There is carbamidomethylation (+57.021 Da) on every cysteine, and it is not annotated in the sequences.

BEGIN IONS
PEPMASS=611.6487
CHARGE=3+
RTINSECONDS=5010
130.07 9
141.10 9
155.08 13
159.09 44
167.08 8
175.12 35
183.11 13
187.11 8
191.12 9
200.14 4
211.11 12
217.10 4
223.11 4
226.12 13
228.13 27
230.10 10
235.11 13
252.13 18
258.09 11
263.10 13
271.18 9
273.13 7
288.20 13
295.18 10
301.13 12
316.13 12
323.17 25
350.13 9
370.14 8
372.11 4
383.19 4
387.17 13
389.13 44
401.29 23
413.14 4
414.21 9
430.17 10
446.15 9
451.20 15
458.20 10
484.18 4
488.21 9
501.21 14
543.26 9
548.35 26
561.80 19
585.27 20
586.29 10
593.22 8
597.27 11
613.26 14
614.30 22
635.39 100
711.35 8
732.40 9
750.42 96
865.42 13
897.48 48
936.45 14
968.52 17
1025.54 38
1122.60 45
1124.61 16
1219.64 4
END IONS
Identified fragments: 175.12 is y_1 +R; 288.20 is y_2 +L; 401.29 is y_3 +L; 548.35 is y_4 +F; 635.39 is y_5 +S; 750.42 is y_6 +D; 897.48 is y_7 +F; 968.52 is y_8 +A; 1025.54 is y_9 +G; 1122.60 is y_10 +P; 561.80 is y_10^2; 1219.64 is y_11 +P; 228.13 is b_2 +LN; 414.21 is b_3 +W; 543.26 is b_4 +E; 614.30 is b_5 +A; 711.35 is b_6 +P; 865.42 is b_8 +PG; 936.45 is b_9 +A; 271.18 is y_2-17; 732.40 is y_6-18; 211.11 is b_2-17; 597.27 is b_5-17; 200.14 is a_2; 155.08 is internal PG; 217.10 is internal SF-18; 226.12 is internal PGA; 235.11 is internal SF; 252.13 is internal PPG; 263.10 is internal FD; 273.13 is internal NW-28; 301.13 is internal NW; 316.13 is internal WE; 323.17 is internal APPG; 350.13 is internal FDS; 387.17 is internal WEA; 430.17 is internal NWE; 488.21 is internal PGAFD; 501.21 is internal NWEA; 585.27 is internal PPGAFD; 159.09 is Imm-W
Possible peptides:
1. LNWEAPPGAFDSFLLR, very high
PTMs: none | Theoretical neutral mass: 1831.9257 Da | Precursor error: -0.8 ppm | Explained intensity: 78% | Backbone bonds with an ion: 14 of 15 | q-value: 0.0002 | Neutral mass: 1831.924 Da | Residues the ladder does not order: L1-N2

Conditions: Sample: Homo sapiens. Human aortic valve leaflets from heart transplant donors (controls) and from patients with calcific aortic valve disease, the latter split into noncalcified and calcified regions, were profiled by extracellular matrix proteomics to study hyalectan remodelling. This dataset holds the guanidine hydrochloride (core matrisome) extracts. Digestion was done with trypsin. Acquired on Q Exactive HF with HCD.